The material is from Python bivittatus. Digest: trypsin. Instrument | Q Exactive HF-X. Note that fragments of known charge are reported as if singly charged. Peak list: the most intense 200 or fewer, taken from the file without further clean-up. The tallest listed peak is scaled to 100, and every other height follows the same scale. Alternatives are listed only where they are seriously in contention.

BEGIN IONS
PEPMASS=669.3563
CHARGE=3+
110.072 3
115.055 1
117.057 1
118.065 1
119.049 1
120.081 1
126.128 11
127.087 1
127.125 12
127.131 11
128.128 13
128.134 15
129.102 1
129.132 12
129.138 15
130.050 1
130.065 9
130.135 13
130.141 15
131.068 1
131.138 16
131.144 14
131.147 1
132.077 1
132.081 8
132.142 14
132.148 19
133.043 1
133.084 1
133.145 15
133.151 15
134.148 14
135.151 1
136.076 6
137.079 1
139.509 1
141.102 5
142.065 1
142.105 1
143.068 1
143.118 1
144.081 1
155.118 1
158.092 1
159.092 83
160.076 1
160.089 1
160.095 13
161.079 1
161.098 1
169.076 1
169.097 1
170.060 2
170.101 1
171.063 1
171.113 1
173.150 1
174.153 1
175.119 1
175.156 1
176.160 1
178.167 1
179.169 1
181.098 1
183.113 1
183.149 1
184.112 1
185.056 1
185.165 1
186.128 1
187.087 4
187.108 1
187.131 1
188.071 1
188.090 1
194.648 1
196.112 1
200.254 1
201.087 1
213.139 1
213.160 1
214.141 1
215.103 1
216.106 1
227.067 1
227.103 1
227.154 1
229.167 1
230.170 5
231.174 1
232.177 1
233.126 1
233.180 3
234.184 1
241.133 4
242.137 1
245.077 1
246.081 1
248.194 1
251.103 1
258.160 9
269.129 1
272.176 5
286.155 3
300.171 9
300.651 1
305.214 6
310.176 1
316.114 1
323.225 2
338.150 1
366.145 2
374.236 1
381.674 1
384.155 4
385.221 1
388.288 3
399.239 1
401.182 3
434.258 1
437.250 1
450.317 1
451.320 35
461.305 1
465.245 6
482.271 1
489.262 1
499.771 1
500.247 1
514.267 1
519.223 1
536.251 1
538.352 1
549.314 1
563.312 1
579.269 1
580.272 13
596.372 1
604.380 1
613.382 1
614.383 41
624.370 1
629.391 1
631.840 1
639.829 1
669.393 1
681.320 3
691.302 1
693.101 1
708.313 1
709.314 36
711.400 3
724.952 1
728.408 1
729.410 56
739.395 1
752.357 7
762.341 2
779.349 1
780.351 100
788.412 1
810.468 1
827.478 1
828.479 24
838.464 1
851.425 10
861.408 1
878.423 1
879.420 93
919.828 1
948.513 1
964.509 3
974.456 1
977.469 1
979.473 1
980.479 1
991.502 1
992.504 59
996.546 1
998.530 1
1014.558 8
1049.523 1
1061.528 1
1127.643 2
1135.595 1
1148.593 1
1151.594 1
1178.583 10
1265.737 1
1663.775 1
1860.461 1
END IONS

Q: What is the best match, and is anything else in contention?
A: (tmtpro)-C(cam)DEAVLWVDYK(tmtpro)
Conf.: near certain

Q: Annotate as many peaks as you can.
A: b4 780.351; b5 879.420; imm. W 159.092; b6 992.504; y3 729.410; y2 614.383; b3 709.314; y1 451.320; y4 828.479; reporter ion 132.148; reporter ion 131.138; reporter ion 133.145; reporter ion 130.141; reporter ion 129.138; reporter ion 128.134; reporter ion 133.151; reporter ion 134.148; reporter ion 131.144; reporter ion 132.142; b2 580.272; reporter ion 130.135; reporter ion 128.128; imm. W M+1 160.095; reporter ion 129.132; reporter ion 127.125; reporter ion 127.131; reporter ion 126.128; b7 1178.583; a5 851.425; int. WV-CO 258.160; int. LW 300.171; y5 1014.558; a4 752.357; b1 465.245; imm. Y 136.076; intact tag 305.214; int. LW-CO 272.176; a6 964.509; y3-H2O 711.400; int. WVD 401.182; a3 681.320; int. WV 286.155; b4-H2O 762.341; y6 1127.643; int. DE 245.077; b5-H2O 861.408; int. VD 215.103; y4-H2O 810.468; int. VD-CO 187.108; b3-H2O 691.302; int. VLW 399.239; int. AV-CO 143.118; a1 437.250; int. LWVD 514.267; int. VL-CO 185.165; y2-H2O 596.372; imm. Y M+1 137.079; int. AV 171.113; int. VL 213.160; y5-H2O 996.546; imm. W M+2 161.098; int. DEA 316.114; reporter ion 131.147; int. EA 201.087; reporter ion 135.151; int. VD M+1 216.106; int. DE M+1 246.081; imm. C(cam) 133.043; int. DE-H2O 227.067

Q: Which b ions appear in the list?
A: b1, b2, b3, b4, b5, b6 and b7.

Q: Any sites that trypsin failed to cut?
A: No missed sites.

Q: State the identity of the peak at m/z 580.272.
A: The ion at m/z 580.272 is b2, corresponding to the first 2 residues (CD), charge 1+.

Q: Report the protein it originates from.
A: Pyruvate kinase (PKM, A0A9F2Q4F9), residues 147 to 157.